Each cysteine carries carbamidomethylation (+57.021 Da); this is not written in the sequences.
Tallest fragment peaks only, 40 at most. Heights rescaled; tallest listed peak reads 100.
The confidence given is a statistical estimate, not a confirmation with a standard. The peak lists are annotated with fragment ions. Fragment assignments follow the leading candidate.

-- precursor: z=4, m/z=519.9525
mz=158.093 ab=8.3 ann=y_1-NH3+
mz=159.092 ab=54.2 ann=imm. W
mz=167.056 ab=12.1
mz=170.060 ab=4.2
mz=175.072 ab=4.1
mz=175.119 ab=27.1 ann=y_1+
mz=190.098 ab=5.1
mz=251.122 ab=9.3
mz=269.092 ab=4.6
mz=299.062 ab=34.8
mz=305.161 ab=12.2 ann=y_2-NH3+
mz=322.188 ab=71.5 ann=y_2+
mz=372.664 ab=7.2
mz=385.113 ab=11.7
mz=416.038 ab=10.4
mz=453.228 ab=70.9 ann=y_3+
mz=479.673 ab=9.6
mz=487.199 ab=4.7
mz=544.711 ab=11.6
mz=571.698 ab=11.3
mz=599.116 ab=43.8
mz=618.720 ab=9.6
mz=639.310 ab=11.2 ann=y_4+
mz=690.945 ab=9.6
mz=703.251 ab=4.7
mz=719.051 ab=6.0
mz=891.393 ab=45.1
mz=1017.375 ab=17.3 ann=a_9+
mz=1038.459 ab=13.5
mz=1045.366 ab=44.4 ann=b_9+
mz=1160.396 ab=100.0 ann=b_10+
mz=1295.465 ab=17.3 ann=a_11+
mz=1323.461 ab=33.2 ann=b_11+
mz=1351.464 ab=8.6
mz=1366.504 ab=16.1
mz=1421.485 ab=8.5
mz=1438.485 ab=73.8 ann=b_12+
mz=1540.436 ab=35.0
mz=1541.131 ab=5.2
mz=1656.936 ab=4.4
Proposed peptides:
1. DSAGNWVNYDYDWMFR plus a calcium ion in place of two protons (+37.947 Da), site not determined (prob. 0.40)
2. other (prob. 0.60)

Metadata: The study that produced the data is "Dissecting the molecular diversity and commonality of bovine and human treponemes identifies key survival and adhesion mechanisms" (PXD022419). Sample conditions: organism: Treponema phagedenis; material: cell pellet. The proteins were cleaved with trypsin. Spectra from Q Exactive.